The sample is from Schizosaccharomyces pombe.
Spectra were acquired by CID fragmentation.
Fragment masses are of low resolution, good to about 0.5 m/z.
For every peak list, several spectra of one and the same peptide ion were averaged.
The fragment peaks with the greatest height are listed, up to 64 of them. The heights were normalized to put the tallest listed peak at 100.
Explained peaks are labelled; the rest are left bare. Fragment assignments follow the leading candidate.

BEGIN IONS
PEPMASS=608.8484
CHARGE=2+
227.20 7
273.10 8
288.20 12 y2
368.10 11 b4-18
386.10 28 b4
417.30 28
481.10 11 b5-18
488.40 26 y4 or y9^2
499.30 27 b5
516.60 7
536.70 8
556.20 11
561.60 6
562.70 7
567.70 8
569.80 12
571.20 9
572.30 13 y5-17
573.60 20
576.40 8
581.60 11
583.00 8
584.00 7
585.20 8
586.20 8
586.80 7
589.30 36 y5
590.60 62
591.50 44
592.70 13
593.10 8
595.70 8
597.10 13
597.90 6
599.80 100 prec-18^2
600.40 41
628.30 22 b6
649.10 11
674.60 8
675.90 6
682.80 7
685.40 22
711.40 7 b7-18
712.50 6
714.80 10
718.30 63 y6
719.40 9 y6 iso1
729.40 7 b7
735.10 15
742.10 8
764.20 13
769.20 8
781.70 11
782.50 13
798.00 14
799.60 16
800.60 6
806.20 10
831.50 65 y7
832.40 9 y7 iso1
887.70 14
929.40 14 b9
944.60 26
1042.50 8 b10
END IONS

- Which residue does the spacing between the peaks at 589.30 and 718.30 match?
  The spacing comes out at 129.00. That corresponds to glutamate (E), residue mass 129.04.

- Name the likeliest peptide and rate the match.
  IQSGLETLSLR, 0.99